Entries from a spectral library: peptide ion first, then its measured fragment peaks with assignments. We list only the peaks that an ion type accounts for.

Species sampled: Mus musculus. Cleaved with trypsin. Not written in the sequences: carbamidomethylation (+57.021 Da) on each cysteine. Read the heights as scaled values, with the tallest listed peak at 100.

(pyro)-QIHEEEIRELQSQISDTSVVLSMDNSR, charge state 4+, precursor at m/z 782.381
101.071 15 immonium Q
110.072 19 immonium H
175.119 20 y1
185.165 16 internal-VL-28
201.123 16 internal-IS
213.159 10 internal-VL
242.149 11 internal-LQ
376.193 19 y3
491.224 24 b4
622.261 30 y5
694.844 19 b11^2
709.292 100 y6
738.357 9 b12^2
793.381 16 b13-18^2
802.390 39 b13^2
822.378 65 y7
858.932 26 b14^2
902.446 8 b15^2
921.447 47 y8
959.968 21 b16^2
1010.484 9 b17^2
1044.998 36 b18-18^2
1094.525 11 b19-18^2
1095.035 17 b19-18^2 iso1
1107.548 12 y10
1388.674 9 b11
Estimated probability: 99%

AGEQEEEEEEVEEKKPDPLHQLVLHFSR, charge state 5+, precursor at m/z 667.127
101.071 35 a2
102.055 88 immonium E
110.072 36 immonium H
120.081 23 immonium F
129.066 54 b2
159.076 19 internal-GE-28
175.119 24 y1
187.071 37 internal-GE
213.087 25 internal-PD
231.096 19 internal-EE-28
240.097 34 b3-18
241.081 64 internal-EE-18
258.108 51 b3
259.090 39 internal-EE
326.244 26 internal-LVL
386.167 16 b4
409.219 26 y3
449.594 38 y11^3
546.277 37 y4
568.820 48 y9^2
659.362 38 y5
673.888 100 y11^2
691.713 23 y17^3
724.738 25 y18^3
758.433 34 y6
767.755 27 y19^3
779.926 53 y13^2
810.762 18 y20^3
811.097 42 y20^3 iso1
853.778 18 y21^3
871.517 28 y7
896.792 19 y22^3
999.573 26 y8
Estimated probability: 99%

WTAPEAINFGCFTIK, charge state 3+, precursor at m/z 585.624
120.081 100 immonium F
129.102 29 y1-18
130.086 12 y1-17
147.113 18 y1
159.091 18 immonium W
260.196 7 y2
270.121 7 b2-18
298.139 57 internal-APE
341.160 11 b3-18
365.129 8 internal-FGC
369.176 9 internal-APEA
432.222 11 internal-INFG
508.314 10 y4
628.308 7 a6
638.292 17 b6-18
656.299 19 b6
668.345 12 y5
725.363 55 y6
872.433 24 y7
969.450 11 y8-17
986.477 31 y8
Estimated probability: 99%

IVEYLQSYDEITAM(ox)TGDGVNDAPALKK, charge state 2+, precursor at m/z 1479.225
129.102 16 y1-18
136.076 8 immonium Y
185.165 22 a2
213.160 41 b2
229.119 11 internal-VE
242.150 13 internal-LQ
242.186 10 internal-LK
249.159 8 internal-YL-28
265.117 11 internal-EY-28
275.207 19 y2
277.154 13 internal-YL
282.180 13 internal-PAL
293.112 17 internal-EY
342.202 63 b3
388.185 10 internal-EYL-18
388.290 12 y3
392.180 22 internal-VEY
405.214 12 internal-YLQ
406.198 20 internal-EYL
410.275 19 internal-PALK
505.265 68 b4
534.256 15 internal-EYLQ
556.381 100 y5
590.356 14 a5
618.349 29 b5
627.419 86 y6
742.442 13 y7
746.407 17 b6
833.432 16 b7
856.491 26 y8
1012.580 69 y10
1111.527 11 b9
1184.630 25 y12
1240.574 19 b10
1285.679 29 y13
1353.674 8 b11
1368.702 14 y14-64
1432.719 21 y14
1439.740 14 y15-64
1503.745 19 y15
1540.805 26 y16-64
1604.785 34 y16
Estimated probability: 99%